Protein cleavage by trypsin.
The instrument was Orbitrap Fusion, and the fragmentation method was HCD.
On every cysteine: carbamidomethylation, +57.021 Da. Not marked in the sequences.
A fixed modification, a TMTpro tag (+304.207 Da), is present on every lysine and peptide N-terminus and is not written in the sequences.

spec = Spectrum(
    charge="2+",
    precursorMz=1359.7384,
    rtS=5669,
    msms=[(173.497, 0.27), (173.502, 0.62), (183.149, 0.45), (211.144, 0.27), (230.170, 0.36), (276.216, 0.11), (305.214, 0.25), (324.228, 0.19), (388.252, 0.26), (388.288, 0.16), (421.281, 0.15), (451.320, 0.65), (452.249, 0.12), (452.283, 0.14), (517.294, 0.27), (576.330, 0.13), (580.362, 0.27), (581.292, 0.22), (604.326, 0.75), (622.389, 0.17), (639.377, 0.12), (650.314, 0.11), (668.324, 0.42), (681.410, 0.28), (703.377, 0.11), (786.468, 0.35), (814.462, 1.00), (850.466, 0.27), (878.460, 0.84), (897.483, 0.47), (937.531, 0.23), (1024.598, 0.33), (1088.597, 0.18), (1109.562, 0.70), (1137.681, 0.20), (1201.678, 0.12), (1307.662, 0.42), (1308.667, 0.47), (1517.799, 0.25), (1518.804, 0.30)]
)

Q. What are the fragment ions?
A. {"451.32": "y1", "580.36": "y2", "681.41": "y3", "897.48": "y5", "1109.56": "y7", "1307.66": "y9", "1517.80": "y11", "452.25": "b1", "581.29": "b2", "668.32": "b3", "878.46": "b5", "1088.60": "b7", "1201.68": "b8", "517.29": "b2-CH4SO", "604.33": "b3-CH4SO", "650.31": "b3-H2O", "814.46": "b5-CH4SO", "1024.60": "b7-CH4SO", "1137.68": "b8-CH4SO", "850.47": "a5", "324.23": "internal IPI", "421.28": "internal PIPI", "305.21": "cleaved tag", "1308.67": "y9 13C", "1518.80": "y11 13C"}

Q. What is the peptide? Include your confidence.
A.
1) M(ox)ESPIPILPLPTPDSETEK, probability 99%

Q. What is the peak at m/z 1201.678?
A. The signal at m/z 1201.678 corresponds to b8, namely the first 8 residues (MESPIPIL), charge 1+.